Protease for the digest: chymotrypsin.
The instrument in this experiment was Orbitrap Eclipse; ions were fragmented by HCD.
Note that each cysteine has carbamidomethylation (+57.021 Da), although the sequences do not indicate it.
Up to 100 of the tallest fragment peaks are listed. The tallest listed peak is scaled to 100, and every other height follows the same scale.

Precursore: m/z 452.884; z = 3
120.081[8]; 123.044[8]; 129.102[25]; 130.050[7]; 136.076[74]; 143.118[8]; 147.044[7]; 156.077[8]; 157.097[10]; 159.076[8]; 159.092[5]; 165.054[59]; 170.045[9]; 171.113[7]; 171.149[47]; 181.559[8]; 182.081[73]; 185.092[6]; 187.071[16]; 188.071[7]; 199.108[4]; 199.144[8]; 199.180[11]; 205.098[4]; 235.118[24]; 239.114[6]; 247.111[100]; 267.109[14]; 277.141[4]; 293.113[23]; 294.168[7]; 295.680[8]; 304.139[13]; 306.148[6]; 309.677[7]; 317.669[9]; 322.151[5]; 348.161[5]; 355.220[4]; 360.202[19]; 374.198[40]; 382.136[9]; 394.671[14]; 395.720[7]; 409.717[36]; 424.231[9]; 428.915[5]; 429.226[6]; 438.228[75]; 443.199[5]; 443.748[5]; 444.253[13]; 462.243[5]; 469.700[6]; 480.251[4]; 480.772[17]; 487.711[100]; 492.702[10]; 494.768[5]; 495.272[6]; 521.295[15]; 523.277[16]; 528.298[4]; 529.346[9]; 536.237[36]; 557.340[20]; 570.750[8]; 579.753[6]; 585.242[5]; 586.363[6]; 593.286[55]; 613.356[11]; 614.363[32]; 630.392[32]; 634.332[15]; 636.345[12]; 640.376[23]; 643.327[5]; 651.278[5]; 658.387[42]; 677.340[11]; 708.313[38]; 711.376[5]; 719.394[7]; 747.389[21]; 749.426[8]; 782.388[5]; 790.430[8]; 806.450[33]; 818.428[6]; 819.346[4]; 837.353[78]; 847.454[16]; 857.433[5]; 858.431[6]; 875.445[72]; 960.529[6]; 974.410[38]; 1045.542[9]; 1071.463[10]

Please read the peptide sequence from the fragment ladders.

The precursor ion (m/z 452.884, charge 3+) has a neutral mass of 1355.630 Da.

The y series is read from the C-terminus and starts from water plus a proton (19.018):
y1 205.098: +186.080 = W
y2 306.148: +101.050 = T
y3 462.243: +156.095 = R
y4 593.286: +131.043 = M
y5 708.313: +115.027 = D
y6 837.353: +129.040 = E
y7 974.410: +137.057 = H
y8 1071.463: +97.053 = P
Step from the final y ion to the whole peptide (MH+): 285.17 = a gap of unknown composition

These steps get as far as [285.17 Da]PHEDMRTW, leaving the gaps open.

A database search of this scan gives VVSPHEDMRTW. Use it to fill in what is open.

The gap of 285.17 is VVS, calculated 285.169.
Peptide mass: 1355.629 Da (calculated).

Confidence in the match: secure
Peaks accounted for:
y1 +W: 205.098
y2 +T: 306.148
y3 +R: 462.243
y4 +M: 593.286
y5 +D: 708.313
y6 +E: 837.353
y7 +H: 974.410
y7^2: 487.711
y8 +P: 1071.463
y8^2: 536.237
y9^2 +S: 579.753
b2 +VV: 199.144
y6-H2O: 819.346
y9-H2O^2: 570.750
a2: 171.149
SPH-H2O internal: 304.139
SPH internal: 322.151
HED internal: 382.136
Imm-W: 159.092
Apparently also in the isolation window: HRLGGPEAGLGEY, 3+, precursor 452.56. Ions: y1 182.081, b2 294.168, b5 521.295, b7 747.389, b8 818.428, b9 875.445